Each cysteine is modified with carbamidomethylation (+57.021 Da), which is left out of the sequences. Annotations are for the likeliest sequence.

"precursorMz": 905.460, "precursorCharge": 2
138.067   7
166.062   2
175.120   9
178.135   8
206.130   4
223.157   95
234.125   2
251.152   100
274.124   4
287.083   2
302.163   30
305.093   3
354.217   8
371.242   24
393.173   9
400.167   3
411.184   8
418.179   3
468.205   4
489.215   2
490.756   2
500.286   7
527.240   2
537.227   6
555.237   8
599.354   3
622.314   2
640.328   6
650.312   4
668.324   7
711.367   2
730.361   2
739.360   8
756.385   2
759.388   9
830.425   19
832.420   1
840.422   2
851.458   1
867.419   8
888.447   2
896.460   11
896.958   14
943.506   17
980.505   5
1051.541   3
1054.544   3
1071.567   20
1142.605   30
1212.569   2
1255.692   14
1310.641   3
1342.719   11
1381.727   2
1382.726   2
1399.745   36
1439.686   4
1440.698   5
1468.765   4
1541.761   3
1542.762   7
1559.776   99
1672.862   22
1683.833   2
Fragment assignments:
  175.120 y1 +R
  371.242 y3 +PV
  500.286 y4 +E
  599.354 y5 +V
  759.388 y6 +C
  830.425 y7 +A
  943.506 y8 +L
  1071.567 y9 +Q
  1142.605 y10 +A
  1255.692 y11 +L
  1342.719 y12 +S
  1399.745 y13 +G
  1559.776 y14 +C
  1672.862 y15 +L
  251.152 b2 +HL
  411.184 b3 +C
  468.205 b4 +G
  555.237 b5 +S
  668.324 b6 +L
  739.360 b7 +A
  867.419 b8 +Q
  980.505 b9 +L
  490.756 b9^2+
  1051.541 b10 +A
  1310.641 b12 +CV
  1439.686 b13 +E
  354.217 y3-NH3
  1054.544 y9-NH3
  1381.727 y13-H2O
  1382.726 y13-NH3
  1541.761 y14-H2O
  1542.762 y14-NH3
  393.173 b3-H2O
  537.227 b5-H2O
  650.312 b6-H2O
  223.157 a2
  527.240 a5
  640.328 a6
  711.367 a7
  896.460 p-H2O^2+
  896.958 p-NH3^2+
  274.124 LC internal
  287.083 CGS-H2O internal
  305.093 CGS internal
  418.179 LCGS internal
  1440.698 b13 iso1
What it could be:
- HLCGSLAQLACVEPVR (99%)
Formula: C76H128N24O23S2; Monoisotopic mass: 1808.9026 Da; Matched intensity: 90%; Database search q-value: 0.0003; Measured neutral mass: 1808.905 Da; Peptide ends: one end was not made by the enzyme

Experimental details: The protease here was trypsin. Which instrument and fragmentation? Orbitrap Exploris 480 and HCD.